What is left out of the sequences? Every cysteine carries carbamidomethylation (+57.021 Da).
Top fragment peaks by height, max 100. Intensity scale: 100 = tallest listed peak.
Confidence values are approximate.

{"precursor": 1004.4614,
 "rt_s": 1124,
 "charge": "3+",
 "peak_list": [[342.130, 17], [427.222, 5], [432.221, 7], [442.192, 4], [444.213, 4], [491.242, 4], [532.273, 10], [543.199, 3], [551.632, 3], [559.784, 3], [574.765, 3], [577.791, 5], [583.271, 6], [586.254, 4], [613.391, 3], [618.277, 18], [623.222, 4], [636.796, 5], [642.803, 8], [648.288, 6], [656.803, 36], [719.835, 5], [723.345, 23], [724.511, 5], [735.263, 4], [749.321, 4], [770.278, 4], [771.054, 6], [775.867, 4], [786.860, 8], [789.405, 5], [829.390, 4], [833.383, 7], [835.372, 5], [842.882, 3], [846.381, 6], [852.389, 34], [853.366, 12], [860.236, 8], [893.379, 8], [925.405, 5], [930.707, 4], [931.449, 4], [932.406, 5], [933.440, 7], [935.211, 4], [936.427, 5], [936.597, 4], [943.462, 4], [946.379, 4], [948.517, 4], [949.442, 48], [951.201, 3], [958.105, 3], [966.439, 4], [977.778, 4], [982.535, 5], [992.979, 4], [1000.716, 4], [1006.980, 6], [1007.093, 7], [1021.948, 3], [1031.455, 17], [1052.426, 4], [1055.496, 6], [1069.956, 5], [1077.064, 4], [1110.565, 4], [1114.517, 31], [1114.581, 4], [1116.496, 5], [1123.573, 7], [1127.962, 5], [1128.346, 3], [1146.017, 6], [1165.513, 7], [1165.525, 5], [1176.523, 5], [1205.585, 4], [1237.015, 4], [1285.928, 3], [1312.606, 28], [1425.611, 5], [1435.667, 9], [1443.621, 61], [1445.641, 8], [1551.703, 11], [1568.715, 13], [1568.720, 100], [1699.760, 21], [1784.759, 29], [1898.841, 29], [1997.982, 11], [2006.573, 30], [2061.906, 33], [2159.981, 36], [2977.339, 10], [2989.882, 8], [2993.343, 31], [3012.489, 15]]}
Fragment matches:
1568.72	y13
1443.62	b12
949.44	b8
2159.98	b18
852.39	y7
1114.52	y9
1784.76	b15
1312.61	b11
723.35	y6
1699.76	y14
618.28	PEDIY internal
342.13	PED internal
1551.70	y13-17
933.44	y8-18
432.22	y4
1146.02	y19-18^2+
932.41	b8-17
1425.61	b12-18
1165.53	b10
835.37	y7-17
931.45	b8-18
775.87	y13-18^2+
Likeliest peptide: QVTLTCM[+15.9949]VTDFMPEDIYVEW[+3.9949]TNNGK - unlikely
Precursor neutral mass: 3010.362 Da

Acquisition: Sample origin: Saccharomyces cerevisiae. Anti-HA immunoprecipitation of Whi7-HA, SP3 cleanup, trypsin digestion, TiO2 phosphopeptide enrichment, Evosep One LC, timsTOF Flex ddaPASEF positive mode. The sample: genotype: wild type. Proteins were cut into peptides with trypsin.